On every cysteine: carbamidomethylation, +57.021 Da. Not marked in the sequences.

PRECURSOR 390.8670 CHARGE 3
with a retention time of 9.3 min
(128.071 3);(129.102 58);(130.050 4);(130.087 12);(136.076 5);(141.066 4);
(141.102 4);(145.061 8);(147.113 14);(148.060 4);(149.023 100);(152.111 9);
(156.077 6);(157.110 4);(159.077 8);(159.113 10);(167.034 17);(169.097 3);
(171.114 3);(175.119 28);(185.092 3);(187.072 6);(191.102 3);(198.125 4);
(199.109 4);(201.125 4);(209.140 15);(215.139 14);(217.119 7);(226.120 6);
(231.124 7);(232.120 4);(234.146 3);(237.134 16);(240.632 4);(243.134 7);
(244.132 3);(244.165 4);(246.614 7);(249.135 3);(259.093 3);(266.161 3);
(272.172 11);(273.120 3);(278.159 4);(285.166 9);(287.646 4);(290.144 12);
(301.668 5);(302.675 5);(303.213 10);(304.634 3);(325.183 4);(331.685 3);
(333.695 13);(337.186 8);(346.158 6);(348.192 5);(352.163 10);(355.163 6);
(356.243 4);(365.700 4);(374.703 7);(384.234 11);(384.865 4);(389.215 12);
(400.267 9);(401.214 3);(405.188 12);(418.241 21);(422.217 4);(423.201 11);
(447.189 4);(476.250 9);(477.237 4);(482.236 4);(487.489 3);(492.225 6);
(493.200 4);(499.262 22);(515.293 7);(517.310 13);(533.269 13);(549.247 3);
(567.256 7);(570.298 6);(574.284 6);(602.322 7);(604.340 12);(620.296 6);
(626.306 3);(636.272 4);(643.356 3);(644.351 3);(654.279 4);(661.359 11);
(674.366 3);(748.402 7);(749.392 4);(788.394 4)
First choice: HVDASGSVDRK
Conf.: 99%
Not ruled out: -
PTMs: none
Elemental formula: C47H79N17O18
Calculated monoisotopic mass: 1169.5789 Da
Precursor error: +0.2 ppm
Intensity explained: 35%
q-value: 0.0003
Neutral mass: 1169.579 Da
Ion assignments: 147.113 y1, 303.213 y2, 152.111 y2++, 418.241 y3, 517.310 y4, 604.340 y5, 302.675 y5++, 661.359 y6, 748.402 y7, 374.703 y7++, 237.134 b2, 352.163 b3, 423.201 b4, 567.256 b6, 654.279 b7, 129.102 y1-H2O, 130.087 y1-NH3, 401.214 y3-NH3, 643.356 y6-H2O, 365.700 y7-H2O++, 405.188 b4-H2O, 492.225 b5-H2O, 246.614 b5-H2O++, 549.247 b6-H2O, 636.272 b7-H2O, 209.140 a2, 384.865 parent-H2O+++, 226.120 int GSV-H2O, 244.132 int GSV

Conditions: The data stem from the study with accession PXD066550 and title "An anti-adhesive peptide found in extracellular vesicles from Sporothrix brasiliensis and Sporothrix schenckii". Taxon: Sporothrix sp. Protease: trypsin. Spectra from Orbitrap Exploris 480, fragmentation method HCD.